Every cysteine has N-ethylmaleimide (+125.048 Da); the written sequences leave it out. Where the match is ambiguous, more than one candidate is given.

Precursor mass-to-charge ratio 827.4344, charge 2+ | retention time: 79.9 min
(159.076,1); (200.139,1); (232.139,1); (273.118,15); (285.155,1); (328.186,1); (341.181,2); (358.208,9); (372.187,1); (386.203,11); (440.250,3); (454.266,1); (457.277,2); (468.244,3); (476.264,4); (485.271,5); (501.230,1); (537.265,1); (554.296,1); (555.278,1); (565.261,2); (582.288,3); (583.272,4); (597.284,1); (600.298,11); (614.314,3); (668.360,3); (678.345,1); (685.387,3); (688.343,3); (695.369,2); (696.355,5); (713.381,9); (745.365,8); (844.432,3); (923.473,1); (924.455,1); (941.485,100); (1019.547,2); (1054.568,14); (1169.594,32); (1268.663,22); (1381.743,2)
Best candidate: TGNIVDIPVGPDMLGR 99%
Modified residues: none
Calculated mass: 1652.8556 Da
Explained intensity: 91%
Bonds covered: 11 of 15
Precursor neutral mass: 1652.854 Da
Order not fixed by the main ion series: T1-G2, P11-D12, M13-L14, G15-R16
Fragment annotation: 159.076 -> b2, 232.139 -> y2, 273.118 -> b3, 285.155 -> internal-GNI, 328.186 -> internal-IVD, 358.208 -> a4, 386.203 -> b4, 457.277 -> a5, 468.244 -> b5-NH3, 476.264 -> y4, 485.271 -> b5, 582.288 -> b6-H2O, 583.272 -> b6-NH3, 600.298 -> b6, 685.387 -> a7, 688.343 -> y6, 695.369 -> b7-H2O, 696.355 -> b7-NH3, 713.381 -> b7, 745.365 -> y7, 844.432 -> y8, 923.473 -> y9-H2O, 924.455 -> y9-NH3, 941.485 -> y9, 1054.568 -> y10, 1169.594 -> y11, 1268.663 -> y12, 1381.743 -> y13

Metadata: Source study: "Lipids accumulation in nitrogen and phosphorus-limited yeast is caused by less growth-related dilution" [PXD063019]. Organisms in this study: Yarrowia lipolytica and Rhodotorula toruloides. Experimental condition: strain: IFO0880; material: cells; method: label-free data-dependent acquisition, Orbitrap Fusion Lumos. Protease: trypsin. The experiment used HCD for fragmentation.